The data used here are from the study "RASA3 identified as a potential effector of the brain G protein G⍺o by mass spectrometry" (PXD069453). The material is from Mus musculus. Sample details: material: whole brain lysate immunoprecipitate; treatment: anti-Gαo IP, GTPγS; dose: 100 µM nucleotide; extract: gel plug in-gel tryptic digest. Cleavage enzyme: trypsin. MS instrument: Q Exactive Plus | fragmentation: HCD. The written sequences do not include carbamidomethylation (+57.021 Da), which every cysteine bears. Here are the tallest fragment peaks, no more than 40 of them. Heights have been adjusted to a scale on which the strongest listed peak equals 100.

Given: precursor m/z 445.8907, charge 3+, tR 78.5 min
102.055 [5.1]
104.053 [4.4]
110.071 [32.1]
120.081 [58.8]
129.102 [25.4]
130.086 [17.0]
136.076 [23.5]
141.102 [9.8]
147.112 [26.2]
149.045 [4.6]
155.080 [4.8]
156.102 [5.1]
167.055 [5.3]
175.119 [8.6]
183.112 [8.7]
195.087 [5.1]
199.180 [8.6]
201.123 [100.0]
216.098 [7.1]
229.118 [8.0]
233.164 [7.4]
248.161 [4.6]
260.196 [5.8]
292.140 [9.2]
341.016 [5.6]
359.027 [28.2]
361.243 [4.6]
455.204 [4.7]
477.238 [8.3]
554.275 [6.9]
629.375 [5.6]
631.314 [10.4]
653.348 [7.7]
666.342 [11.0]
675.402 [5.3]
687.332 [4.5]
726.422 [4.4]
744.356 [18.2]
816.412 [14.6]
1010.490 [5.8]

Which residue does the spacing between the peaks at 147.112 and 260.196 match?
The residue mass of leucine or isoleucine (L/I) is 113.084, which matches the gap of 113.084.

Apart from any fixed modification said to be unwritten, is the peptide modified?
No, none.

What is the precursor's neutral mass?
(m/z − 1.00728) × 3 = 1334.650 Da.

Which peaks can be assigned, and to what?
ion	m/z
y1	147.112
y2	260.196
y3	361.243
y5	653.348
y6	816.412
y7^2	477.238
y8	1010.490
y9^2	554.275
b2	229.118
y1-H2O	129.102
y1-NH3	130.086
a2	201.123
PG internal	155.080
GH internal	195.087
PGH internal	292.140
PGHY internal	455.204
imm(E)	102.055
imm(H)	110.071
imm(Y)	136.076

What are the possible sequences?
DLPGHYYETLK
Match confidence: 0.99

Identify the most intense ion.
At m/z 201.123: a2, corresponding to the first 2 residues (DL), charge 1+, minus CO.

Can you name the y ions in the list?
y1, y2, y3, y5, y6, y7, y8 and y9.

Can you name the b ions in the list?
b2.